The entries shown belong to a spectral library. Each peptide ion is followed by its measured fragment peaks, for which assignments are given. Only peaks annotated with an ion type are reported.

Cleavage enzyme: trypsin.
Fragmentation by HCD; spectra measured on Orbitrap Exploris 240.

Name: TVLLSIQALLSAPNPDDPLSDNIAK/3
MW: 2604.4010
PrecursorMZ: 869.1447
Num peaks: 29
101.071 13 immonium Q
129.102 16 y1-H2O
147.113 17 y1
173.129 74 a2
184.108 15 int. PN-CO
185.128 13 int. AL
199.181 24 int. LL-CO
201.124 86 b2
212.103 87 int. PN
218.150 17 y2
227.176 21 int. LL
242.150 19 int. IQ
296.198 12 b3-H2O
314.208 50 b3
316.151 12 int. LSD
328.115 16 int. PDD
496.317 12 b5-H2O
539.211 21 int. PNPDD
592.795 46 y11++
647.337 19 y6
698.342 54 y13++
826.505 35 b8
857.475 96 y8
921.577 21 b9-H2O
939.588 22 b9
972.500 24 y9
1087.525 15 y10
1184.581 100 y11
1395.679 73 y13
ID confidence: 0.99

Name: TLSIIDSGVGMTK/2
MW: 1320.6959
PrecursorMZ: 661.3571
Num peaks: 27
129.102 6 y1-H2O
130.086 2 y1-NH3
147.113 5 y1
173.129 15 int. LS-CO
187.144 100 a2
197.129 2 b2-H2O
201.124 9 int. LS
215.139 29 b2
229.118 2 int. ID
230.151 2 y2-H2O
248.161 4 y2
284.161 18 b3-H2O
302.171 13 b3
379.202 2 y3
397.245 10 b4-H2O
415.256 2 b4
436.223 12 y4
535.291 4 y5
592.314 6 y6
679.345 15 y7
776.360 2 y8-H2O
794.372 24 y8
889.443 2 y9-H2O
907.456 35 y9
1020.540 9 y10
1089.565 3 y11-H2O
1107.573 52 y11
ID confidence: 0.99